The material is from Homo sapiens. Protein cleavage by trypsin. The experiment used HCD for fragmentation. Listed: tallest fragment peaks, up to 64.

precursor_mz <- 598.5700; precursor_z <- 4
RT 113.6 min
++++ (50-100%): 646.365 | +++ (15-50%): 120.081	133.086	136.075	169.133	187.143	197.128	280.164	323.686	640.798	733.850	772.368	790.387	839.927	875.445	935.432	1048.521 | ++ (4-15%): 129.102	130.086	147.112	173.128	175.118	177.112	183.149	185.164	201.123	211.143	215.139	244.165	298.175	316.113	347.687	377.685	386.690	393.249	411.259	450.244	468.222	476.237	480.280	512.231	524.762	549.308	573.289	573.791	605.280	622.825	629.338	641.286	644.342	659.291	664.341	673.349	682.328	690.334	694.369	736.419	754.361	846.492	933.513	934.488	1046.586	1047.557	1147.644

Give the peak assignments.
175.118 -> y1, 450.244 -> y3, 549.308 -> y4, 646.365 -> y5, 323.686 -> y5^2+, 846.492 -> y7, 933.513 -> y8, 1046.586 -> y9, 1147.644 -> y10, 659.291 -> b6, 772.368 -> b7, 386.690 -> b7^2+, 935.432 -> b8, 468.222 -> b8^2+, 1048.521 -> b9, 524.762 -> b9^2+, 573.289 -> b10^2+, 622.825 -> b11^2+, 673.349 -> b12^2+, 629.338 -> y5-NH3, 641.286 -> b6-H2O, 754.361 -> b7-H2O, 377.685 -> b7-H2O^2+, 664.341 -> b12-H2O^2+, 169.133 -> internal PV-CO, 173.128 -> internal VT-CO, 183.149 -> internal LP-CO, 187.143 -> internal TL-CO, 197.128 -> internal PV, 201.123 -> internal VT, 211.143 -> internal LP, 215.139 -> internal TL, 280.164 -> internal PVT-H2O, 298.175 -> internal PVT, 411.259 -> internal LPVT, 120.081 -> imm. F, 136.075 -> imm. Y, 573.791 -> b10^2+ 13C

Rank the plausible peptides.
{"HHGPQ(deam)TLYLPVTLSSIPVFQR": "90%"}